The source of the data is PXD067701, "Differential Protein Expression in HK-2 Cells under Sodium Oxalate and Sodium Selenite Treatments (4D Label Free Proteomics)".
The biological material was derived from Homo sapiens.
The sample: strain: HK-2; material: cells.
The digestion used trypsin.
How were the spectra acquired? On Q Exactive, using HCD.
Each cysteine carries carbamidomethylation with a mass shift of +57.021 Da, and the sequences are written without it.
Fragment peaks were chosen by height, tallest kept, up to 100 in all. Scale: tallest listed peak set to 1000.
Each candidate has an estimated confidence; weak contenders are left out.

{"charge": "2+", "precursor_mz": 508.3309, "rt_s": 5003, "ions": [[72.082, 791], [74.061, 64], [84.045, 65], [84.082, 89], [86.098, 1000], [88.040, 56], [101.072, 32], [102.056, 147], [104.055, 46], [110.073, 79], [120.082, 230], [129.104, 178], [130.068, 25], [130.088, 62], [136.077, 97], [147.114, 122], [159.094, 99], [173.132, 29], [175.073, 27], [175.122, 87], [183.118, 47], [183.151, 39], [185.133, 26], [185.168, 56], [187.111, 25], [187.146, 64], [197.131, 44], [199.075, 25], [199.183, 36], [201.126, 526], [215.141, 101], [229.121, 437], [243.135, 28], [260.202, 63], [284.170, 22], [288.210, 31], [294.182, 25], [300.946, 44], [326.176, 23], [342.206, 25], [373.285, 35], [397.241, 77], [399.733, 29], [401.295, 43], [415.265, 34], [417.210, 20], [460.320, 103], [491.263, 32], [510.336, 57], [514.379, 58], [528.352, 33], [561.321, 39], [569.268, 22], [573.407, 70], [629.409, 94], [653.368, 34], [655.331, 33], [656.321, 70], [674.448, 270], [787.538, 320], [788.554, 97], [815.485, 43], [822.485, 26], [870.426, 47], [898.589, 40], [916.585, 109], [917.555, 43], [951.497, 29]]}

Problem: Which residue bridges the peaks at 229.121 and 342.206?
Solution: Delta = 113.085; match: leucine or isoleucine (L/I) (residue mass 113.084).

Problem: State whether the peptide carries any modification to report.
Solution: No modifications to list.

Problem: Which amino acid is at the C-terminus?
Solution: Lysine, written K.

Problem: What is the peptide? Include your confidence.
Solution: VEITISLLK - very strong

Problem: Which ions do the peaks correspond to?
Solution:
72.082  immonium V
74.061  immonium T
84.045  immonium E-H2O
84.082  immonium K-NH3
86.098  immonium L/I
102.056  immonium E
129.104  y(1)-H2O
130.088  y(1)-NH3
147.114  y(1)
187.146  internal IT-CO
197.131  internal IT-H2O
201.126  a(2)
215.141  internal IT
229.121  b(2)
243.135  internal EI
260.202  y(2)
342.206  b(3)
373.285  y(3)
460.320  y(4)
573.407  y(5)
674.448  y(6)
787.538  y(7)
898.589  y(8)-H2O
916.585  y(8)

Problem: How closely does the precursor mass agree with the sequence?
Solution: That is an error of +14.5 ppm, since the calculated m/z is 508.3235.

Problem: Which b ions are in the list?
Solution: b2 and b3.

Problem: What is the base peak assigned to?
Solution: m/z 86.098 is assigned as immonium L/I, that is, the immonium ion of leucine or isoleucine.